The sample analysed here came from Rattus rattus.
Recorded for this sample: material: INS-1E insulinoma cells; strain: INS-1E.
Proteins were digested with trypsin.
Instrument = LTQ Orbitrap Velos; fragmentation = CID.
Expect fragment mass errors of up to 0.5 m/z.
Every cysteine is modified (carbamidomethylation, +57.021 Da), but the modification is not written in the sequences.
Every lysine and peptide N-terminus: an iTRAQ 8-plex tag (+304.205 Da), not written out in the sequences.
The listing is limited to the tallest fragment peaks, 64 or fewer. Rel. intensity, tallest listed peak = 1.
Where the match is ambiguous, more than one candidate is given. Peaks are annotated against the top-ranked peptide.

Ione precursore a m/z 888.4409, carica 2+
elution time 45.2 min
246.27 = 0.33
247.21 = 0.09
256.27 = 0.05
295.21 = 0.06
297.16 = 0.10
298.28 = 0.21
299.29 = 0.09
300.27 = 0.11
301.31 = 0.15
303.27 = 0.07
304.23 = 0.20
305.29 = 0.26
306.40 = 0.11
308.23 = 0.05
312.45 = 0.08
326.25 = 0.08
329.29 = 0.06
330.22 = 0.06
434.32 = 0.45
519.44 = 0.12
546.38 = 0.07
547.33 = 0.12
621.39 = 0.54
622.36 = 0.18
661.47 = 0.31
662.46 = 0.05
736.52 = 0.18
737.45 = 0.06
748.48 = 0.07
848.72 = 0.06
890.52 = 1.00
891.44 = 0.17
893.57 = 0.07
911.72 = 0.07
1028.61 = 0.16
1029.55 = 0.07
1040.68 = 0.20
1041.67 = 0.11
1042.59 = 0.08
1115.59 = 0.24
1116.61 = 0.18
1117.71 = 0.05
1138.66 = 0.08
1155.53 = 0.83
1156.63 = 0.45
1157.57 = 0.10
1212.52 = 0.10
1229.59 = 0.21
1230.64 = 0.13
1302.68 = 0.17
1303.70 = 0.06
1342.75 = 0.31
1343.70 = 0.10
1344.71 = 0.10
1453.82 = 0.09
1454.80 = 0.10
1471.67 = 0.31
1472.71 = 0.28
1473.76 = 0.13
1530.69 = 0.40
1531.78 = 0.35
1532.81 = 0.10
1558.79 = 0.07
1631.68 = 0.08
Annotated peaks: y2 246.27, y5 621.39, y6 736.52, y8 1028.61, y9 1115.59, y10 1229.59, y11 1342.75, b1 434.32, b2 547.33, b3 661.47, b4 748.48, b5 911.72, b6 1040.68, b7 1155.53, b8 1302.68, b10 1530.69, y10-NH3 1212.52, b5-H2O 893.57, b7-NH3 1138.66, a2 519.44, y5 13C 622.36, b3 13C 662.46, y6 13C 737.45, y8 13C 1029.55, b6 13C 1041.67, y9 13C 1116.61, b7 13C 1156.63, y10 13C 1230.64, b8 13C 1303.70, y11 13C 1343.70, b10 13C 1531.78
Shortlist: {"ELNSYEDFLDAR": "99%"}
Modifications: only the fixed ones
Calculated mass: 1774.8680 Da
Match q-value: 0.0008
Protein: Leucyl-cystinyl aminopeptidase (Lnpep, P97629)
Location: 504-515
Precursor neutral mass: 1774.867 Da
Stretches of unproven order: L9-D10, A11-R12